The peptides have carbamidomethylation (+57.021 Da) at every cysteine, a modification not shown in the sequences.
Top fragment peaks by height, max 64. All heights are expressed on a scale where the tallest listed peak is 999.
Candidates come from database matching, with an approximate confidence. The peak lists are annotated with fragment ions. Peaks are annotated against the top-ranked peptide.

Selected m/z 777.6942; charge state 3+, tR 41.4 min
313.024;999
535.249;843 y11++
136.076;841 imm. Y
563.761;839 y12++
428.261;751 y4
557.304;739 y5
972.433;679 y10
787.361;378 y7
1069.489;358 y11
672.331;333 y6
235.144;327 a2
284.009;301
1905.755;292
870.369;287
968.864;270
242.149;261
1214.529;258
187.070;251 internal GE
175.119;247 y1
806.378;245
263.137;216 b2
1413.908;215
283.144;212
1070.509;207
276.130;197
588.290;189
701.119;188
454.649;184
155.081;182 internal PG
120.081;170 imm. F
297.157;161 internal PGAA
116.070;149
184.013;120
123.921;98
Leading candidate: VYFQSPPGAAGEGPGGADDEGPVR at M+1
Confidence: fairly high, 90%
Modified residues: none
Formula: C101H148N28O36
Explained intensity: 61%
Bond coverage: 9 of 23
Source protein: Protein phosphatase 1 regulatory subunit 14B (PPP1R14B, Q96C90)
Organism: Homo sapiens
Residues the ladder does not order: V1-Y2, F3-E12, G15-A17, G21-V23

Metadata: Derived from Homo sapiens. The digestion used trypsin. The technique used to fragment the peptides was HCD.